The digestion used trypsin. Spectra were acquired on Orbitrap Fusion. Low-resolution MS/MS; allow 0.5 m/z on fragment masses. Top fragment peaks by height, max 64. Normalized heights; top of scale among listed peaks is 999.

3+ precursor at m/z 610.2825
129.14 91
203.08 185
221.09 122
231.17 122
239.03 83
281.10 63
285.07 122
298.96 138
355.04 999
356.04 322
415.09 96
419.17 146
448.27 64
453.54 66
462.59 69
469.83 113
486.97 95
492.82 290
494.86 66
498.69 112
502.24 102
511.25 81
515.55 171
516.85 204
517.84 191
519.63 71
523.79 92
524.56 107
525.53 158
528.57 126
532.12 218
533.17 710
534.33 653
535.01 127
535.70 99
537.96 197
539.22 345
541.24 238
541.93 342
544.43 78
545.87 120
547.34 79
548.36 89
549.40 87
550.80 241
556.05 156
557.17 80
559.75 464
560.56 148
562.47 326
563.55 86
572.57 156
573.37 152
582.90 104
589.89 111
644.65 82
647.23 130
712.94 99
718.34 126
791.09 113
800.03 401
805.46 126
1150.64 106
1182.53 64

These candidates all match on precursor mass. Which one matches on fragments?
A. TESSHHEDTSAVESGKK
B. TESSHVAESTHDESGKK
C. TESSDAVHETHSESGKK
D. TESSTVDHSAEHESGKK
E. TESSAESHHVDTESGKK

A: TESSHHEDTSAVESGKK.

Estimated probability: 0.99
Assignments: 419.17 [y(4)] | 548.36 [y(5)] | 647.23 [y(6)] | 718.34 [y(7)] | 805.46 [y(8)] | 511.25 [y(10) 2+] | 1150.64 [y(11)] | 644.65 [y(12) 2+] | 712.94 [y(13) 2+] | 800.03 [y(15) 2+] | 231.17 [b(2)] | 541.93 [b(5)] | 462.59 [b(8) 2+] | 1182.53 [b(11)] | 129.14 [y(1)-H2O] | 547.34 [b(10)-H2O 2+] | 582.90 [b(11)-H2O 2+] | 203.08 [a(2) or b(4) 2+]